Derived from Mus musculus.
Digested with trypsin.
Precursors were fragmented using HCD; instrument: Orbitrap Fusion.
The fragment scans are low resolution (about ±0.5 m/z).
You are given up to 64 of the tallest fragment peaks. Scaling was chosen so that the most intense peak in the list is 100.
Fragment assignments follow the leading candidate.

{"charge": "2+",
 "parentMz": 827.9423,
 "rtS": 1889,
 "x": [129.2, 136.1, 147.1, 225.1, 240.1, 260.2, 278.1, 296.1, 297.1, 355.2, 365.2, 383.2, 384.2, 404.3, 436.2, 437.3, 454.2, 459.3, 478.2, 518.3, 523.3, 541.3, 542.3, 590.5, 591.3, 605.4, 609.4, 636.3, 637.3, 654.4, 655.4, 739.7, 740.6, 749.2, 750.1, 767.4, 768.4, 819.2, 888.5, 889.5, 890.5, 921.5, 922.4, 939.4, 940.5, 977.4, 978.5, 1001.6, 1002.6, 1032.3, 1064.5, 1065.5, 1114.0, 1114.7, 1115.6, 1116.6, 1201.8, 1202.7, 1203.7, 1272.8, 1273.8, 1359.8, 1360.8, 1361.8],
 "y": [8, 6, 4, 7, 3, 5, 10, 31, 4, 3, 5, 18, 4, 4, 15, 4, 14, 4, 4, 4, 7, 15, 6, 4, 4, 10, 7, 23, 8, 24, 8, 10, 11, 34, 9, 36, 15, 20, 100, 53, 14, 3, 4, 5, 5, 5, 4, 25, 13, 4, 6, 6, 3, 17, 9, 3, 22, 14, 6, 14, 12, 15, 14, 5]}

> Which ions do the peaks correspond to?
y9 = 888.5 | y9 M+1 = 889.5 | b8 = 767.4 | y15++ = 749.2 | b3 = 296.1 | y10 = 1001.6 | b7 = 654.4 | b7-H2O = 636.3 | y12 = 1201.8 | precursor-H2O++ = 819.2 | b4 = 383.2 | y11 = 1114.7 | y14 = 1359.8 | b6 = 541.3 | b8 M+1 = 768.4 | b5-H2O = 436.2 | b5 = 454.2 | y13 = 1272.8 | y14 M+1 = 1360.8 | y12 M+1 = 1202.7 | y10 M+1 = 1002.6 | y13 M+1 = 1273.8 | b3-H2O = 278.1 | y6 = 605.4 | y11 M+1 = 1115.6 | b7-H2O M+1 = 637.3 | y1-H2O = 129.2 | b7 M+1 = 655.4 | b6-H2O = 523.3 | b6 M+1 = 542.3 | b4-H2O = 365.2 | y2 = 260.2 | b4 M+1 = 384.2 | y5 = 518.3 | y1 = 147.1 | y4 = 404.3 | a4 = 355.2

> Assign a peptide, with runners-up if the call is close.
SAHSASLIPSVSNGSLK (prob. 99%)

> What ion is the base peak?
At m/z 888.5: y9, corresponding to the last 9 residues (PSVSNGSLK), charge 1+.